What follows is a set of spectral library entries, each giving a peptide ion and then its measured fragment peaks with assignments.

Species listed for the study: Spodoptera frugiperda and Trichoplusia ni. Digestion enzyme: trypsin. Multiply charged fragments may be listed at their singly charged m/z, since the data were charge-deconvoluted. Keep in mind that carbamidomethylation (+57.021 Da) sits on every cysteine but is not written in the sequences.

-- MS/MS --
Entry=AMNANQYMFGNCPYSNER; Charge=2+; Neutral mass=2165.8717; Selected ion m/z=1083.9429
120.0809;41 (immonium F)
127.0867;115
136.0757;53 (immonium Y)
158.0924;116 (y1-NH3)
175.0901;189 (a2)
175.1189;296 (y1)
186.0874;212 (int(NA))
203.0848;189 (b2)
226.0822;45
243.1089;151 (int(NQ))
246.0909;88 (int(MN))
255.0798;75
283.1042;53
292.1287;50 (int(QY))
300.1313;91 (int(NAN))
304.1613;128 (y2)
314.1457;67 (int(ANQ))
317.1279;395 (b3)
345.1241;60
360.1708;53 (a4)
388.1648;174 (b4)
389.1432;48
392.1563;64
401.1781;45 (y3-NH3)
406.1752;111 (int(NQY))
411.1626;56
418.2050;144 (y3)
428.1912;68 (int(NANQ))
440.1580;105
457.1874;57
468.1534;51
485.1813;116 (b5-NH3)
502.2076;121 (b5)
505.2374;265 (y4)
574.2172;44
591.2408;79 (int(PYSNE))
596.2141;128
610.2107;46
613.2393;203 (b6-NH3)
630.2675;110 (b6)
668.2985;57 (y5)
714.2567;43
731.2867;71
748.3219;145 (y6-NH3)
759.2784;89
765.3520;769 (y6)
776.3020;139 (b7-NH3)
793.3256;80 (b7)
908.3581;75 (y7-NH3)
925.3820;322 (y7)
1022.3995;52 (y8-NH3)
1039.4250;198 (y8)
1079.4226;90 (y9-NH3)
1096.4467;999 (y9)
1226.4913;97 (y10-NH3)
1243.5155;907 (y10)
1357.5269;69 (y11-NH3)
1374.5559;829 (y11)
1441.6572;88
1520.5942;56 (y12-NH3)
1537.6191;614 (y12)
1648.6591;105 (y13-NH3)
1665.6807;139 (y13)
1779.7246;155 (y14)
Estimated confidence: 99%

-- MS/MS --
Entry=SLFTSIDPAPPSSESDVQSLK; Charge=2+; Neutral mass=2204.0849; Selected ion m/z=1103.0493
120.0811;207 (immonium F)
129.1025;26 (y1-H2O)
147.1130;42 (y1)
169.0973;32 (int(PA))
171.0766;23 (int(TS-H2O))
173.1286;139 (a2)
189.0872;48 (int(TS))
201.1235;188 (b2)
221.1286;43 (int(FT-CO))
231.1131;44 (int(FT-H2O))
249.1236;114 (int(FT))
270.1449;32
284.1250;28 (int(DPA))
284.1609;43
300.1346;48
303.1707;46
316.1499;53 (int(SID))
318.1457;81
330.1821;27 (b3-H2O)
347.2289;51 (y3)
348.1921;120 (b3)
353.1819;37 (int(APPS))
365.2184;27
371.1938;33
383.2287;28
413.2180;23
417.1992;99 (int(TSID))
431.2308;91 (b4-H2O)
449.2406;85 (b4)
473.2390;24
475.2904;42 (y4)
482.2404;36
483.2258;56
490.2629;24
498.2168;35 (int(PPSSE))
500.2501;119
518.2613;113 (b5-H2O)
536.2722;32 (b5)
546.2562;34
564.2664;52
574.3560;80 (y5)
613.3381;34
631.3472;44 (b6-H2O)
689.3824;25 (y6)
700.2767;125
763.3966;35
776.4158;60 (y7)
799.3444;55
905.4563;25 (y8)
927.4055;67
992.4891;40 (y9)
996.4274;23
1014.4388;24
1079.5217;42 (y10)
1085.5126;39
1127.5220;35
1145.5316;29
1176.5752;105 (y11)
1255.6151;103 (y12-H2O)
1273.6277;999 (y12)
1344.6665;59 (y13)
1423.7150;23 (y14-H2O)
1441.7175;384 (y14)
1556.7429;87 (y15)
Estimated confidence: 99%

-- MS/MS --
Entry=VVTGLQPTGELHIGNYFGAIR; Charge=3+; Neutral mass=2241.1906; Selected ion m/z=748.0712
110.0715;168 (immonium H)
120.0809;81 (immonium F)
129.1024;60
130.0865;35
131.1180;37
136.0757;136 (immonium Y)
143.1178;72 (int(GL-CO))
147.1128;76
159.0764;97 (int(TG))
171.1133;88 (int(GL))
171.1492;687 (a2)
173.1285;75 (int(VT-CO))
175.1190;164 (y1)
199.1076;48 (int(PT))
199.1441;363 (b2)
201.1233;83 (int(VT))
215.1394;60 (int(EL-CO))
223.1555;47 (int(LH-CO))
227.1391;43
230.0807;45
240.1344;49 (int(VTG-H2O))
242.1501;100 (int(LQ))
243.1339;39 (int(EL))
251.1502;79 (int(LH))
258.1445;60 (int(VTG))
272.1602;234 (int(TGL))
288.1192;60 (int(TGE))
288.2034;49 (y2)
289.1863;84
299.1713;57 (int(GLQ))
300.1921;50 (b3)
339.2039;66 (b4-H2O)
343.2339;64
357.2136;63 (b4)
367.1600;34
371.2277;100 (int(VTGL))
385.1708;121 (int(PTGE))
400.2169;88 (int(TGLQ))
416.2612;75 (y4)
442.3033;39 (a5)
470.2981;39 (b5)
496.2040;47
498.2570;39 (int(PTGEL))
499.2924;33
563.3307;73 (y5)
607.3174;74
635.3154;203 (int(PTGELH))
720.4072;32
726.3948;60 (y6)
746.3450;73
774.4003;63 (y14++)
824.4199;32
840.4338;87 (y7)
897.4570;764 (y8)
1010.5422;476 (y9)
1147.6010;609 (y10)
1260.6846;213 (y11)
1446.7458;170 (y13)
1557.7869;44
1626.8301;102 (y15-H2O)
1644.8475;999 (y15)
1738.8716;44
1754.8881;466 (y16-H2O)
2044.0573;62 (y19)
Estimated confidence: 99%